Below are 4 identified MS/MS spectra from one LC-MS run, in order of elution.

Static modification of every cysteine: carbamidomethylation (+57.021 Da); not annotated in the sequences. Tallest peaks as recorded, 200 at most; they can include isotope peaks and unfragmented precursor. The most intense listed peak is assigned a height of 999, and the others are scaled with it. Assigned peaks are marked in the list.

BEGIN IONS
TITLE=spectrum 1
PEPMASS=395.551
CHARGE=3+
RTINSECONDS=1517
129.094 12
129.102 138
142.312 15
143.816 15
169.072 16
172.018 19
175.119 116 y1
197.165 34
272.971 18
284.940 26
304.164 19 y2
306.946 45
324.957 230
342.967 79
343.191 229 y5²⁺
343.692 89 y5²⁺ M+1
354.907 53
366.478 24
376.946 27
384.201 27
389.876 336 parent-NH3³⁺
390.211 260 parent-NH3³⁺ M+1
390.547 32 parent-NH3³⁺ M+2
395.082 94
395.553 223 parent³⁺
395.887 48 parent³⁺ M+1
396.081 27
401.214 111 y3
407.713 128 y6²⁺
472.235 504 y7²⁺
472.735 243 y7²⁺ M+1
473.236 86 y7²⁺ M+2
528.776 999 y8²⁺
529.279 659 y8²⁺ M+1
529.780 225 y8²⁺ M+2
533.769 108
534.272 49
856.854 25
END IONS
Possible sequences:
#1 KLEEQRPER (99%)

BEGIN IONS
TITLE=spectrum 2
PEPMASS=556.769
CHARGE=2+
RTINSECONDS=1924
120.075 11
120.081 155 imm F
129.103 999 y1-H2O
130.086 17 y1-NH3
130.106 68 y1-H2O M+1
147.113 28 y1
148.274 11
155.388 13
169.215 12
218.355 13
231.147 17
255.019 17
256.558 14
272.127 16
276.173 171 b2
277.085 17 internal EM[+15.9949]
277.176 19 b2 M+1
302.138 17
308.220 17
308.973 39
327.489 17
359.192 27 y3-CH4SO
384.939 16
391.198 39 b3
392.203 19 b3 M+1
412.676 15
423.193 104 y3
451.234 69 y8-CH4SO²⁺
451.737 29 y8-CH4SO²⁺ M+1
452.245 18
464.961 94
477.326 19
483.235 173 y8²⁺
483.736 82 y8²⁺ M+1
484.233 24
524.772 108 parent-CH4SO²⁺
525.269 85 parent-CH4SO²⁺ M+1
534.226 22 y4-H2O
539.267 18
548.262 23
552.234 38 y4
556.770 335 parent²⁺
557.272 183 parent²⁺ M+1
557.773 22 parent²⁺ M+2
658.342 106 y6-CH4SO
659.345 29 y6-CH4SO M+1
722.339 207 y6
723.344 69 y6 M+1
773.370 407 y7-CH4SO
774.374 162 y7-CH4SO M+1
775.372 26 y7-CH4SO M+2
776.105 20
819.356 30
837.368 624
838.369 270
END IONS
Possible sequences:
#1 FKDGLEM[+15.9949]EK (99%)
Source protein: Translationally-controlled tumor protein (TPT1, P13693) | Protein positions: 163-171

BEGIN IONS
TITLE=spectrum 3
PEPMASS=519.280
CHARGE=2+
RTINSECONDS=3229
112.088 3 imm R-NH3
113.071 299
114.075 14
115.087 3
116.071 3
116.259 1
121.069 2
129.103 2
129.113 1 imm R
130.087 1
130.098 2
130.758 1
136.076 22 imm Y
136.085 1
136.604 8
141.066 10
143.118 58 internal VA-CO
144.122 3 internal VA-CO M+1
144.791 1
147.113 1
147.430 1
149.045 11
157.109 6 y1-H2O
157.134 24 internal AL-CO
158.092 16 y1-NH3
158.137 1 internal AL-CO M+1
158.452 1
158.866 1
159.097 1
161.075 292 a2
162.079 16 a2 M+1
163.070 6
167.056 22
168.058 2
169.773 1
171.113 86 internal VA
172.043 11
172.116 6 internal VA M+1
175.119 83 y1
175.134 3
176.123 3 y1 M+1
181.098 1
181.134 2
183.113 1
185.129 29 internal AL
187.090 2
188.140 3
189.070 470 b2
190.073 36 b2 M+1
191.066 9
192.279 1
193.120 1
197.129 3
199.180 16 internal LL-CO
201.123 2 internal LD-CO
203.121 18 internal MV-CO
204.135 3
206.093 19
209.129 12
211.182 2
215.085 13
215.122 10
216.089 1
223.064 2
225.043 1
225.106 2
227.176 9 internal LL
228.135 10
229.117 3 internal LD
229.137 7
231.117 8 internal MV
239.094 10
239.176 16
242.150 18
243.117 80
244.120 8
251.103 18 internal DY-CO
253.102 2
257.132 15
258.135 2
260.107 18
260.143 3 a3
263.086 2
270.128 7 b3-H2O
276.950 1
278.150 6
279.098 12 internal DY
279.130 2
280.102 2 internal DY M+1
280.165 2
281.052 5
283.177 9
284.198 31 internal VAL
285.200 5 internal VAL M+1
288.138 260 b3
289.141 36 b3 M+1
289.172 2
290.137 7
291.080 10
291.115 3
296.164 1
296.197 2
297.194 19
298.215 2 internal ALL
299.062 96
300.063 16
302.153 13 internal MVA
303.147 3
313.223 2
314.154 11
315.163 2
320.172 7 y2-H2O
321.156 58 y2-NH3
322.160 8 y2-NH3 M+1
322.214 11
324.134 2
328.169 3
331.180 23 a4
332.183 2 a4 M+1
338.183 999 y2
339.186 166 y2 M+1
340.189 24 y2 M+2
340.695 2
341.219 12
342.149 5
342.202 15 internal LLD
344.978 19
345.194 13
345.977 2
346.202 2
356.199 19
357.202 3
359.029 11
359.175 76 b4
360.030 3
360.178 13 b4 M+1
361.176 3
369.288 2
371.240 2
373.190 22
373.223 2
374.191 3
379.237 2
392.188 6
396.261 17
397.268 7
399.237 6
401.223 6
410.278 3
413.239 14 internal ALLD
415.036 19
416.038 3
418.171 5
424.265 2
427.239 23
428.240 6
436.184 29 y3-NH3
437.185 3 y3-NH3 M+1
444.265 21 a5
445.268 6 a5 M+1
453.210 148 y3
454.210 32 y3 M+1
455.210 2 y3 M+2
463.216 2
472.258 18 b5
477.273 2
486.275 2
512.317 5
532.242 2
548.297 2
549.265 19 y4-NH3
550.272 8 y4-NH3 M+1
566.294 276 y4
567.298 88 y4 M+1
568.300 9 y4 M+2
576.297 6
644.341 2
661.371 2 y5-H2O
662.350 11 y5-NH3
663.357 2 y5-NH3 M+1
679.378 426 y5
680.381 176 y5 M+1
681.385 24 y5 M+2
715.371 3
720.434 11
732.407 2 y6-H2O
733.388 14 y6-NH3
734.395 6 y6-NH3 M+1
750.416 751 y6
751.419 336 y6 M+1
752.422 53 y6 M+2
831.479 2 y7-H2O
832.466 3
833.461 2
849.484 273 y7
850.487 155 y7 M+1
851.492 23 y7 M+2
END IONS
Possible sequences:
#1 GMVALLDYR (90%)
Source protein: Translationally-controlled tumor protein (TPT1, P13693) | Protein positions: 144-152

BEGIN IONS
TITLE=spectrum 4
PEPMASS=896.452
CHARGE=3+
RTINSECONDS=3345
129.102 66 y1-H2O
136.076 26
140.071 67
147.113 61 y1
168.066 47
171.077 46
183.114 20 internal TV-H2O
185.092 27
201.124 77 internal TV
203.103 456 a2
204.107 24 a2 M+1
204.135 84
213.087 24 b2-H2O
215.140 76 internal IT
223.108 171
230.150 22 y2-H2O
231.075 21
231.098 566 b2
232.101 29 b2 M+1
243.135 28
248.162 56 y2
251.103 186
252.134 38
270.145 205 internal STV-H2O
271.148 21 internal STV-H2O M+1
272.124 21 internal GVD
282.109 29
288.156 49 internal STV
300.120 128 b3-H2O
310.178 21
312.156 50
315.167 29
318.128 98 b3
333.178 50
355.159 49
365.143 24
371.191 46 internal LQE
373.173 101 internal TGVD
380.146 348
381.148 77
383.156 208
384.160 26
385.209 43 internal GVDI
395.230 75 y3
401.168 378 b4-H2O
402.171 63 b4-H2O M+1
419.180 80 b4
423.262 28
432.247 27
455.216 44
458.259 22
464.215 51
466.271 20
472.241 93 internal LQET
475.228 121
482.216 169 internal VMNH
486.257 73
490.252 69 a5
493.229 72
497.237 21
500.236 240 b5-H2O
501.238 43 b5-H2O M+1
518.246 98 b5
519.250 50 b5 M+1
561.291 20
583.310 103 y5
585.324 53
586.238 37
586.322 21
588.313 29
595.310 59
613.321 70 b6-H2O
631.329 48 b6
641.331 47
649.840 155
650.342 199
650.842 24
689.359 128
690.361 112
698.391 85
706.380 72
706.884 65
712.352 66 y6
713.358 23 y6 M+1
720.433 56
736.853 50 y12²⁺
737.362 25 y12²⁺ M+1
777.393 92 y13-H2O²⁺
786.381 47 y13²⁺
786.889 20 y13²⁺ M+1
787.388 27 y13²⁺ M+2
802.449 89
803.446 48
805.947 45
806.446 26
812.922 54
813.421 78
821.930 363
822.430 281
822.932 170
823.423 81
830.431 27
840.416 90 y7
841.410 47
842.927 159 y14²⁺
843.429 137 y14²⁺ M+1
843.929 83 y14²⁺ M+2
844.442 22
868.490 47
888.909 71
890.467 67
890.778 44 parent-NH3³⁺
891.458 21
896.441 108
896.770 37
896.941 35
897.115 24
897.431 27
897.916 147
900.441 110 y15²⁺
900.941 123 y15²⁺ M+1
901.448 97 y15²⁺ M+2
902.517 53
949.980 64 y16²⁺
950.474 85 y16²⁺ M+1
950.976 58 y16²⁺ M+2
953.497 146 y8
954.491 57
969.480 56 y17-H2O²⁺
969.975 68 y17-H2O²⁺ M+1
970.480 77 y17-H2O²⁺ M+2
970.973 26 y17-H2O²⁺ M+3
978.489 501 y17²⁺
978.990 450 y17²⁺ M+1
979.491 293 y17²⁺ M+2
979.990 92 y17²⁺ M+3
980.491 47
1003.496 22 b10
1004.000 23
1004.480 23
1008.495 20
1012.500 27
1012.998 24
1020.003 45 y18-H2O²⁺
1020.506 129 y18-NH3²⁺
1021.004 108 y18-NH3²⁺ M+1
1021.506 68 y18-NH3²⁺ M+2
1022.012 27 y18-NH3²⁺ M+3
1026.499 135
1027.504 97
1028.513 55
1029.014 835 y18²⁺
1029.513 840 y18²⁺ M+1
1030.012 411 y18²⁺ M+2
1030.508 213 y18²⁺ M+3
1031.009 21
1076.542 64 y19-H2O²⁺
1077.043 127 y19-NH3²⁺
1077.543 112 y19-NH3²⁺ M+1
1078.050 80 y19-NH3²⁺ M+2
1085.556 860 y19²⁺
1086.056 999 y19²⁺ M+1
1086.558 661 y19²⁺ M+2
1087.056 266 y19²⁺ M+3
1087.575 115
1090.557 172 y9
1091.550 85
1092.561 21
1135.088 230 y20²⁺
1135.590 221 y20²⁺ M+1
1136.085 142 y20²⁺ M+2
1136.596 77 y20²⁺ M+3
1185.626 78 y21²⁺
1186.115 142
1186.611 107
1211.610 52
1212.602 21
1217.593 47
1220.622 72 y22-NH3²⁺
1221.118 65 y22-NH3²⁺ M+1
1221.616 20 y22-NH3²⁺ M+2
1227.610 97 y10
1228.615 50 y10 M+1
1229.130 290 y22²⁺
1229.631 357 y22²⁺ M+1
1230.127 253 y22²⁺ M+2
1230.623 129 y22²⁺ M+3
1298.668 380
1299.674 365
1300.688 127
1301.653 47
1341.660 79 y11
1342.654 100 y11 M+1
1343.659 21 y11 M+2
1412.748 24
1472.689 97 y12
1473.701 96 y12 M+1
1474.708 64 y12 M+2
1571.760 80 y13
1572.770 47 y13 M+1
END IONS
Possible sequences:
#1 TESTVITGVDIVMNHHLQETSFTK (99%)
Source protein: Translationally-controlled tumor protein (TPT1, P13693) | Protein positions: 62-85

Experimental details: The biological material was derived from Homo sapiens. Fragmentation by HCD.